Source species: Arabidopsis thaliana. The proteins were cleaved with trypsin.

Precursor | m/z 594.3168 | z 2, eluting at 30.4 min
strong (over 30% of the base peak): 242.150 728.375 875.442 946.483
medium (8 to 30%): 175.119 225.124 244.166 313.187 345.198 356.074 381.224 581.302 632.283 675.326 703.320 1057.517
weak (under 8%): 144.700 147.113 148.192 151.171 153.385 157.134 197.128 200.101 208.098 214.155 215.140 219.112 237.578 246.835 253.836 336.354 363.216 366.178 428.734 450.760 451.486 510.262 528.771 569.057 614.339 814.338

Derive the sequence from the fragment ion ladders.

At charge 2+, a precursor m/z of 594.3168 gives a neutral mass of 1186.619 Da.

Here is the y series, read from the C-terminus and starting from water plus a proton (19.018):
y1 147.113: +128.095 = K
y2 244.166: +97.053 = P
y3 381.224: +137.058 = H
y4 510.262: +129.038 = E
y5 581.302: +71.040 = A
y6 728.375: +147.073 = F
y7 875.442: +147.067 = F
y8 946.483: +71.041 = A
Delta (MH+ - last y): 241.14 = a gap that fits L/I + Q (order open)

The b series goes from the N-terminus, and its starting value is a proton (1.007):
b2 242.150: +241.143 = a gap that fits L/I + Q (order open)
b3 313.187: +71.037 = A

Result: [gap 241.143]AFFAEHPK, incomplete where a mass is shown.

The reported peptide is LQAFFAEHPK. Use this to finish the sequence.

- LQ: calculated 241.143, observed 241.143
Total: 1186.613 Da calculated, 1186.619 Da from the precursor.

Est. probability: 0.99
Matched peaks: y1 = 147.113 | internal QA = 200.101 | a2 = 214.155 | internal AF = 219.112 | b2-NH3 = 225.124 | b2 = 242.150 | y2 = 244.166 | b3 = 313.187 | y3-H2O = 363.216 | y3 = 381.224 | y4 = 510.262 | y9-H2O^2 = 528.771 | y5 = 581.302 | y6 = 728.375 | y7 = 875.442 | y8 = 946.483 | y9-NH3 = 1057.517